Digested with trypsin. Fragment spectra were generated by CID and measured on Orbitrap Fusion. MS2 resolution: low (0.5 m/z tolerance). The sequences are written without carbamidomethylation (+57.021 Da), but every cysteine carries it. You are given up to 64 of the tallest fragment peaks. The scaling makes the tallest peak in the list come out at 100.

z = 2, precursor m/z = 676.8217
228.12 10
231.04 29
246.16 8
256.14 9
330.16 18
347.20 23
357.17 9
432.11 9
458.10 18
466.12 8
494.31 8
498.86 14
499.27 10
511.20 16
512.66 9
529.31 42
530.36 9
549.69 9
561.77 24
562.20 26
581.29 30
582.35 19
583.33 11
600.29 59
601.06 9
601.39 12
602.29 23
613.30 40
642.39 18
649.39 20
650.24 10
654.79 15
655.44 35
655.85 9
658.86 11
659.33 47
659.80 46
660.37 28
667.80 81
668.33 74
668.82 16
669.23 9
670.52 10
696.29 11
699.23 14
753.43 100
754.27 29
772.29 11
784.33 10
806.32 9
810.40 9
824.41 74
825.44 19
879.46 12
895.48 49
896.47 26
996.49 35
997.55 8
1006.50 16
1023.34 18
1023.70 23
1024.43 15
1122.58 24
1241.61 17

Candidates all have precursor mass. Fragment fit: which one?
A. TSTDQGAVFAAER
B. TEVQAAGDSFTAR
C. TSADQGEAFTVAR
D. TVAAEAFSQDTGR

Answer: B (TEVQAAGDSFTAR). Counting the matched b and y ions gives 1 for A, 19 for B, 2 for C and 1 for D.

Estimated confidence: very strong
Peak annotations:
mz,ion
228.12,y2-H2O
231.04,b2
246.16,y2
330.16,b3
347.20,y3
494.31,y4
511.20,b5-H2O
529.31,b5
530.36,b5 M+1
561.77,y11²⁺
581.29,y5
600.29,b6
667.80,p-H2O²⁺
696.29,y6
753.43,y7
754.27,y7 M+1
772.29,b8
824.41,y8
825.44,y8 M+1
895.48,y9
896.47,y9 M+1
1006.50,b10
1122.58,y11